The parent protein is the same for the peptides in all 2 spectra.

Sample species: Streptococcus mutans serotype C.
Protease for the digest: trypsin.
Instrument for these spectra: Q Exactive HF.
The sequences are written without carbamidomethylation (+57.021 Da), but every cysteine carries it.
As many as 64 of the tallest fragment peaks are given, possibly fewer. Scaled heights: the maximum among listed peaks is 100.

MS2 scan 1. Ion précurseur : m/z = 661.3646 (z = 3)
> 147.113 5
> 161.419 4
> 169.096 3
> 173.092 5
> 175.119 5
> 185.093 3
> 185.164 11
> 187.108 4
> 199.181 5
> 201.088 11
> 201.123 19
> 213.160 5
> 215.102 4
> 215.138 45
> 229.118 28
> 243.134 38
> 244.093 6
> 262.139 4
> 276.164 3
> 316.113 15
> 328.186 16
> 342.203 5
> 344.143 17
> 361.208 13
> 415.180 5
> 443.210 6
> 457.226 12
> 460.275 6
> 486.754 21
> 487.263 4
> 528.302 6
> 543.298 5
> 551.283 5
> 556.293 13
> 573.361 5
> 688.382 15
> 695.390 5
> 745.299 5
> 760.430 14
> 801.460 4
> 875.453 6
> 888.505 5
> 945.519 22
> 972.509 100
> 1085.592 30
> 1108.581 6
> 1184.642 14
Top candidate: LEVDLDLVIPDENKTLR - 0.99
What each peak is: {"y1": 175.119, "internal-LV-28": 185.164, "internal-VD-28": 187.108, "internal-EV-28": 201.123, "internal-LV": 213.160, "internal-VD": 215.102, "a2": 215.138, "internal-EV": 229.118, "b2": 243.134, "internal-EN": 244.093, "internal-VDL": 328.186, "b3": 342.203, "internal-EVD": 344.143, "internal-VDLD": 443.210, "b4": 457.226, "y8^2": 486.754, "y9^2": 543.298, "y6": 760.430, "y7": 875.453, "y8": 972.509, "y9": 1085.592, "y10": 1184.642}

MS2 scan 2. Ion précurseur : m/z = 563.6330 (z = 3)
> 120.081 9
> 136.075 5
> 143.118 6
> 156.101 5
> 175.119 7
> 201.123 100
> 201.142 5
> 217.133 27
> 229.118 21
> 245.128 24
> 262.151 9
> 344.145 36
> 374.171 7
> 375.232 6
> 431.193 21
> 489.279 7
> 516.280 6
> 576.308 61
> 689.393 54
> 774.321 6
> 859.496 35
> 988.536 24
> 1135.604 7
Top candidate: DIDIPFEGIISNISR - 0.99
What each peak is: {"imm(F)": 120.081, "y1": 175.119, "a2": 201.123, "b2": 229.118, "y2-17": 245.128, "y2": 262.151, "b3": 344.145, "internal-PFE": 374.171, "y3": 375.232, "internal-PFEG": 431.193, "y4": 489.279, "y5": 576.308, "y6": 689.393, "y8": 859.496, "y9": 988.536, "y10": 1135.604}

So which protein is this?
UvrABC system protein A (uvrA, P72481).

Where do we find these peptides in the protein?
LEVDLDLVIPDENKTLR (285-301), DIDIPFEGIISNISR (368-382).

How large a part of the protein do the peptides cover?
The sequence coverage is 32 of 943 residues, equal to 3%.